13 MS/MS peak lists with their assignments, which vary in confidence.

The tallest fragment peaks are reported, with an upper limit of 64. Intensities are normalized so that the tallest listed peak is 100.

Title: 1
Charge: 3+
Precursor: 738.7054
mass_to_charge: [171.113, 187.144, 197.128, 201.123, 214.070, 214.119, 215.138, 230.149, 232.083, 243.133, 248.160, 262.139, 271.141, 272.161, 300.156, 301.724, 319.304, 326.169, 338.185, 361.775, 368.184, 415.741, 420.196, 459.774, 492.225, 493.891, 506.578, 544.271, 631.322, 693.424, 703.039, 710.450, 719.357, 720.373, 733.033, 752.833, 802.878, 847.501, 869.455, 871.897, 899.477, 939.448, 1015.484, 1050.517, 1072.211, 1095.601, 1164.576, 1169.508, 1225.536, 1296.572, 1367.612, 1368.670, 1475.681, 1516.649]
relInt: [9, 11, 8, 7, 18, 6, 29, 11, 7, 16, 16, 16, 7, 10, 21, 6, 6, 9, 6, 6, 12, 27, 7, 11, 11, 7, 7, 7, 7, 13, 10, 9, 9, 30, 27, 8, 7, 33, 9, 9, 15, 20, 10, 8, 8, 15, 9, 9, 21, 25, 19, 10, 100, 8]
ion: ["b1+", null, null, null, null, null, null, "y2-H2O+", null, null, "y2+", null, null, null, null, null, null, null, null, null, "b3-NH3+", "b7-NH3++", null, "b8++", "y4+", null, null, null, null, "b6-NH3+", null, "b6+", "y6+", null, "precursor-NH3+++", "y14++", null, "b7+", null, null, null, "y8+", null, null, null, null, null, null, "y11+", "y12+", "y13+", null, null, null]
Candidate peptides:
* (ac)-KDVLIVHAAGNDGYNIDETK (prob. 40%)

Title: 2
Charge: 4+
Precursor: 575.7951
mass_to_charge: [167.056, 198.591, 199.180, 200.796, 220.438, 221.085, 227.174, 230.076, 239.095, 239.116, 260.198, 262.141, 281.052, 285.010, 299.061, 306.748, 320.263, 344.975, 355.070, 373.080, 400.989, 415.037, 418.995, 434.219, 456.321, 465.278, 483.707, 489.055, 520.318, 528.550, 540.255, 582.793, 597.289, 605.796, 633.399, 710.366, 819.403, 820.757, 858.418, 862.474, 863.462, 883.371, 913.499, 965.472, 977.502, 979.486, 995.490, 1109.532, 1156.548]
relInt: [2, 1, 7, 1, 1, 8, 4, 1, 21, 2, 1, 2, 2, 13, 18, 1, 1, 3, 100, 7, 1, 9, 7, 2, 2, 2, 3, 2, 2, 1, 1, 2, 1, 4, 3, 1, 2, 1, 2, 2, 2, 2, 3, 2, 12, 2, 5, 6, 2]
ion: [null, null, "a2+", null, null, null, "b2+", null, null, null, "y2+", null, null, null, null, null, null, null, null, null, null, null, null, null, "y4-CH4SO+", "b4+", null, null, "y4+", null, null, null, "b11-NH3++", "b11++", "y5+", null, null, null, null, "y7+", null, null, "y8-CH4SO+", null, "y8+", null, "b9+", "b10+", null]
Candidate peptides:
* IITHPNFN(deam)GNTLDNDIM(ox)LIK (prob. 80%)
* IITHPN(deam)FNGNTLDNDIM(ox)LIK (prob. 10%)
The doubt is over which residue is modified.

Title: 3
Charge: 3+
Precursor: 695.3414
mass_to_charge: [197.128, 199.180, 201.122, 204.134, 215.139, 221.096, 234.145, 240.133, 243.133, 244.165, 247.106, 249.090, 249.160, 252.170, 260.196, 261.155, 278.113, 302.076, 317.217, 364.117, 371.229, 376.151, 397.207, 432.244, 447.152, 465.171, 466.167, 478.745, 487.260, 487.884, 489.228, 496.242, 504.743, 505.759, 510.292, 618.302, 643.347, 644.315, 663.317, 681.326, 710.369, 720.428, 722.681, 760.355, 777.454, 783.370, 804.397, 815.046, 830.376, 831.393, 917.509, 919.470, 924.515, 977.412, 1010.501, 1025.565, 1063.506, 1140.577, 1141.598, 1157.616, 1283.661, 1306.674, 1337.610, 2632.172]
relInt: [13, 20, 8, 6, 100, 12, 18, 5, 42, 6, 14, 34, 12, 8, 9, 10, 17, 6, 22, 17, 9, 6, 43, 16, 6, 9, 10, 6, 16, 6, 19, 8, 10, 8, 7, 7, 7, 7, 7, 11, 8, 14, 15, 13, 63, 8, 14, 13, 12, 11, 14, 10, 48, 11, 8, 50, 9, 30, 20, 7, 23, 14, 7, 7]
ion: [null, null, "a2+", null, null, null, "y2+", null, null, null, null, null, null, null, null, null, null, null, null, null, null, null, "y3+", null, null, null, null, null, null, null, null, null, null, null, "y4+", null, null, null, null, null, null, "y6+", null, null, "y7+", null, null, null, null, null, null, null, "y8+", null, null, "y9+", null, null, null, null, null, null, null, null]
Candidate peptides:
* VEGMHRMTDTFGPIIYSK at M+2 (prob. 90%)
Formula: C92H144N24O27S2

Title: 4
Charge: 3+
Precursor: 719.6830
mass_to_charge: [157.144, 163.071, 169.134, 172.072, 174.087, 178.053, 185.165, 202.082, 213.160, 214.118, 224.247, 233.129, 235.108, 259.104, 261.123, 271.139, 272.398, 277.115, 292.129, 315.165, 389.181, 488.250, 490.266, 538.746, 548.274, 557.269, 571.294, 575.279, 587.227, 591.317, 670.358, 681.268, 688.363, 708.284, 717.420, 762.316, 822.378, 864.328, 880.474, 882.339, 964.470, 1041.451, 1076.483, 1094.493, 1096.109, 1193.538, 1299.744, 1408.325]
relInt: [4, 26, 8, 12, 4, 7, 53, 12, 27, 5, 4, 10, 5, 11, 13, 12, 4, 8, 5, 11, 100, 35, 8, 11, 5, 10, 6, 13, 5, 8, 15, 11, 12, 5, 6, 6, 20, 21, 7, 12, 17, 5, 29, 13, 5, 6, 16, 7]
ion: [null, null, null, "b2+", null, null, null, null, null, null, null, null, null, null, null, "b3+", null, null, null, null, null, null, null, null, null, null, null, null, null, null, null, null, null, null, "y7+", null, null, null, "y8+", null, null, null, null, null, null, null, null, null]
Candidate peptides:
* GNVVTNPGDLM(ox)YYGIDATIK (prob. 25%)

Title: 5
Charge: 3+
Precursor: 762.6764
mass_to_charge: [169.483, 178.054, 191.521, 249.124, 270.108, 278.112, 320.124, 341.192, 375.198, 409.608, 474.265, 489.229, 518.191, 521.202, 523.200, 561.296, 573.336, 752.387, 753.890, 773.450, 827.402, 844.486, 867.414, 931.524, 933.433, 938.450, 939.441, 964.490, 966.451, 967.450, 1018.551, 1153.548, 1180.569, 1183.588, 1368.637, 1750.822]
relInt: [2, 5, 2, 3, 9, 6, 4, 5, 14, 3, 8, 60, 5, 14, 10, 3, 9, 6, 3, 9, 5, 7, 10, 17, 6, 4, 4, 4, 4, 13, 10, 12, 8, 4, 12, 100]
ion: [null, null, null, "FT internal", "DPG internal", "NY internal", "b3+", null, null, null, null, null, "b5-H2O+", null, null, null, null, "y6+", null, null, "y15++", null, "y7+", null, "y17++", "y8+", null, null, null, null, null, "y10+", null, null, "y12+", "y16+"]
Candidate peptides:
* GDFTDPGDISQSQADEANYKK (prob. 90%)
Formula: C96H144N26O39 | Cleavage: one end was not made by the enzyme

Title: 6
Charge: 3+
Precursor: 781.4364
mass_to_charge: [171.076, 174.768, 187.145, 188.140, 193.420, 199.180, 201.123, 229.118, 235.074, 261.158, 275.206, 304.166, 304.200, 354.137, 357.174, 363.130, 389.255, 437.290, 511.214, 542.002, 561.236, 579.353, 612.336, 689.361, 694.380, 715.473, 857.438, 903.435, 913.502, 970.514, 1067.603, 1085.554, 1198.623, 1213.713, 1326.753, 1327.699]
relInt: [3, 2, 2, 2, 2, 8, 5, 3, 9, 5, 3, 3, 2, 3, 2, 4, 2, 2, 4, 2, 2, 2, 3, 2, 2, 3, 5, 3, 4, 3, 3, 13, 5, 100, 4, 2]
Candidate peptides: unassigned

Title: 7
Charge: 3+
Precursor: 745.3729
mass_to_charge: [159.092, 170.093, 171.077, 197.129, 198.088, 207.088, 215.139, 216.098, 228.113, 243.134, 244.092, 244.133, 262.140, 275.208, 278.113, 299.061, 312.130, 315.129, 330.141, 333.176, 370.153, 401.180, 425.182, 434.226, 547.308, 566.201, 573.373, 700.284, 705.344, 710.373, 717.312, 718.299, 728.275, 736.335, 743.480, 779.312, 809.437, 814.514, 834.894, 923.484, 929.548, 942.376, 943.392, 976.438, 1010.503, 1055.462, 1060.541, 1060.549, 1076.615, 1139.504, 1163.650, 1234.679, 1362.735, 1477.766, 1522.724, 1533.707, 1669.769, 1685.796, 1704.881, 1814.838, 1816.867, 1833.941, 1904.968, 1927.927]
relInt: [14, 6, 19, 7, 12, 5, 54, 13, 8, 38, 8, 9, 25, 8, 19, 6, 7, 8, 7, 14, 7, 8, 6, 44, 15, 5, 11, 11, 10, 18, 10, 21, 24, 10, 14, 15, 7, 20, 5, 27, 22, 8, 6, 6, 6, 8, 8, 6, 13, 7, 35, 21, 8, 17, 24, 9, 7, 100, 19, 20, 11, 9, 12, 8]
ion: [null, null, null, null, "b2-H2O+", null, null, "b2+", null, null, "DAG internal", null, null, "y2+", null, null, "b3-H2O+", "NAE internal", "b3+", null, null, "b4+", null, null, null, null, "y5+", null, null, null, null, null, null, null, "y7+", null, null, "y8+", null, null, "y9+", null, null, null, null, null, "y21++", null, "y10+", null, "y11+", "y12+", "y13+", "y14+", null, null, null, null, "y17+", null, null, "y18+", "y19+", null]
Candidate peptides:
* (cam)-GTNAEGAVDQASFDAGIANIKK (prob. 85%)
Formula: C94H152N28O35

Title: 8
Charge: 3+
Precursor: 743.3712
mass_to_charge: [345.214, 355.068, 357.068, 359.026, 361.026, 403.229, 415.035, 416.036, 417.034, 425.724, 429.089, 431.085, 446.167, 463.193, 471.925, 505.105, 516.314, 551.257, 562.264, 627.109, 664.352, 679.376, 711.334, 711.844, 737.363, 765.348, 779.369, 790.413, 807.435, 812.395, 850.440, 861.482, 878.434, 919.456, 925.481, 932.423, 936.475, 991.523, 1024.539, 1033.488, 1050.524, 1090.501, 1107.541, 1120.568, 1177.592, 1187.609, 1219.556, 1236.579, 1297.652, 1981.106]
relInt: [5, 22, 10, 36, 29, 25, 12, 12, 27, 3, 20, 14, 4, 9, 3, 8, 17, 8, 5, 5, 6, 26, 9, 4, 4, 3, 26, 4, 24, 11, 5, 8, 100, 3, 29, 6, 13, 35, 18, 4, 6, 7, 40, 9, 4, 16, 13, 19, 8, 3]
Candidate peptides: unknown

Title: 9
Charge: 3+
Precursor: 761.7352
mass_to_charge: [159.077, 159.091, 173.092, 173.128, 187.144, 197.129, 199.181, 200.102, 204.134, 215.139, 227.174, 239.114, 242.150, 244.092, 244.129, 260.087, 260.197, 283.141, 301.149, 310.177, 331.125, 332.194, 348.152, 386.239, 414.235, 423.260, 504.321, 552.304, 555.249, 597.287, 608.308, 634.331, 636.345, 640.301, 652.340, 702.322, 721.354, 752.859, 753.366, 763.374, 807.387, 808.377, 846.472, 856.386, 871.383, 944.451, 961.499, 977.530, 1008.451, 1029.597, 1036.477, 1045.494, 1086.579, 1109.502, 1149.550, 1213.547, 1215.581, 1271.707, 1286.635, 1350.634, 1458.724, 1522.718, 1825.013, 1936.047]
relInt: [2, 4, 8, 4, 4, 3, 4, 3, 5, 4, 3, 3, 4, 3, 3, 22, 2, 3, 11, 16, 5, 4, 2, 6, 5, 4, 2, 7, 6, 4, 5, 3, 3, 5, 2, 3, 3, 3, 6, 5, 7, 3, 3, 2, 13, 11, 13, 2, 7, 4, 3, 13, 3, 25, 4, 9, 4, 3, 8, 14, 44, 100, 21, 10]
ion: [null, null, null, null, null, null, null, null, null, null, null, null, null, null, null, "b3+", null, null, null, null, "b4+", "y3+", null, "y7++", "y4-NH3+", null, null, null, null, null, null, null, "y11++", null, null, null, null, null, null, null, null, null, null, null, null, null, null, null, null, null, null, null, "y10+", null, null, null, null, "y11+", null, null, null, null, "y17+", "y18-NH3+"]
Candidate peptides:
* SGDAQGALAQLK(cam)DAENLIVNAK (prob. 35%)

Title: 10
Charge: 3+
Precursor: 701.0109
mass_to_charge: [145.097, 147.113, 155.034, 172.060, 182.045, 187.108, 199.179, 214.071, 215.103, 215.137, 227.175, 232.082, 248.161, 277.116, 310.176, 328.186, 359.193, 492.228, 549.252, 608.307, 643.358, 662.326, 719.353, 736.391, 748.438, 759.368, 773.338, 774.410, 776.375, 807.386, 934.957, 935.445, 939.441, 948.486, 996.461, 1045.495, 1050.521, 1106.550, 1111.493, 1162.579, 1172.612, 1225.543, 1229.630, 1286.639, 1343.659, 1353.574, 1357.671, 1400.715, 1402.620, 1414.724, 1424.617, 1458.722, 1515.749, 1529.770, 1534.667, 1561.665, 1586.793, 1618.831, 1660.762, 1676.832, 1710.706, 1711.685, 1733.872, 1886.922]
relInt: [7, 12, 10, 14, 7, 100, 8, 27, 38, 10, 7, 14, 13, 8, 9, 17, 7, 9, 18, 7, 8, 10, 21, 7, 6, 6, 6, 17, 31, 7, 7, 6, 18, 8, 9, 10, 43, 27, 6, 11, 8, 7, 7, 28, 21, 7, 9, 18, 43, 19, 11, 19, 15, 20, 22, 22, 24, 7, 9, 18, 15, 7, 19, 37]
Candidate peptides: no peptide assigned

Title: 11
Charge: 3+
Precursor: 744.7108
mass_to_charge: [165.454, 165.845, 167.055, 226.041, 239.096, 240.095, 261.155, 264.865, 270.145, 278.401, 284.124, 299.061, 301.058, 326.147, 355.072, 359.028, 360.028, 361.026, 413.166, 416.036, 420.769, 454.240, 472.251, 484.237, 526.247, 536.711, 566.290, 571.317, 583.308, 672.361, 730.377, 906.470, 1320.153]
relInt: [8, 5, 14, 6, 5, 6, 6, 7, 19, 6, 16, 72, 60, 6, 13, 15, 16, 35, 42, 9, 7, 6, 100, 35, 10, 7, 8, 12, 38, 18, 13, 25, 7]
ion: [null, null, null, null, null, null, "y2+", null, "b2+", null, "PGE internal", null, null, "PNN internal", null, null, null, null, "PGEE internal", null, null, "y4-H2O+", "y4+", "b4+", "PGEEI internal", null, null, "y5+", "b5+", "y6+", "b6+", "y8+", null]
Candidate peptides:
* (ac)-INVDVFAPGEEIYATVPNNK (prob. 40%)

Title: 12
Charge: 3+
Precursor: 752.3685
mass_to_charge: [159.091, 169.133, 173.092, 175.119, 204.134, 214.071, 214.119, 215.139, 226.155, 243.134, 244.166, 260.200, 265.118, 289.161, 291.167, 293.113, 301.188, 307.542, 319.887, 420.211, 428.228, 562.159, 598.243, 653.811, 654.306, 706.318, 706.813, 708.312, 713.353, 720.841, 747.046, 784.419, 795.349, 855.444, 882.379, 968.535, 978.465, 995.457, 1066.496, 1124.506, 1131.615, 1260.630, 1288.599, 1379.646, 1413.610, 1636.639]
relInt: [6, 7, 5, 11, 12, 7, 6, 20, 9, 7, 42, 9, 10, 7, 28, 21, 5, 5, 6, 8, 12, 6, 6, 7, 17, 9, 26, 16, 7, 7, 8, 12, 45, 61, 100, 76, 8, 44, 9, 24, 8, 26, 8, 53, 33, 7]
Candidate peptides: unidentified

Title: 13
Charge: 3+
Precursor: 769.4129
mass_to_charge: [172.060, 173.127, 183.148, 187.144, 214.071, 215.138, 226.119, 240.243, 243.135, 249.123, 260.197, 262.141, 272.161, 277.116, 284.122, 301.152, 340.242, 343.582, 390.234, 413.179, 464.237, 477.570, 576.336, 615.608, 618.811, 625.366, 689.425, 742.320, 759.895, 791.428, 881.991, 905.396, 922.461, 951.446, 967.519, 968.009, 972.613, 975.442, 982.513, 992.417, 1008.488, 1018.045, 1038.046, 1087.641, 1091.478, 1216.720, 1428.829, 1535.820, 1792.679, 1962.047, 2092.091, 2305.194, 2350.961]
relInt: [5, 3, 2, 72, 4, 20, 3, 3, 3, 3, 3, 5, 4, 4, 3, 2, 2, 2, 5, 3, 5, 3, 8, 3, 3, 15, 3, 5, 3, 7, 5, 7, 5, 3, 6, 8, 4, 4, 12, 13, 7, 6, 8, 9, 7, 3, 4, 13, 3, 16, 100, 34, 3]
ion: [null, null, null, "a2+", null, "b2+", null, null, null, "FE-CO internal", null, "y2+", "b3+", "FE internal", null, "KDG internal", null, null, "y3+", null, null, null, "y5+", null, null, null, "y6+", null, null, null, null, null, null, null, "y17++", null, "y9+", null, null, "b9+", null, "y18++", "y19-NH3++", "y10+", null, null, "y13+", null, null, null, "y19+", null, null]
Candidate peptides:
* TLGTGD(cam)FENVKDGLLISVKDK (prob. 35%)
* TLGTGDFE(cam)NVKDGLLISVKDK (prob. 30%)
* TLGTGDFENVK(cam)DGLLISVKDK (prob. 5%)
The doubt is over which residue is modified.

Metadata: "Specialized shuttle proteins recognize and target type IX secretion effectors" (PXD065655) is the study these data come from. The sample was taken from Flavobacterium johnsoniae. The study asks which PorP/SprF-like shuttle proteins recognize Type B C-terminal domains (CTDs) of type IX secretion substrates in Flavobacterium johnsoniae. Strains producing sfGFP fused to various CTDs, or periplasmic sfGFP as a control, were cross-linked and anti-GFP pull-downs were analysed by label-free quantitative proteomics, with three biological replicates each injected three times. Proteins were digested with trypsin. Mass spectrometer used: Q Exactive Plus. Multiply charged fragments may be listed at their singly charged m/z, since the data were charge-deconvoluted.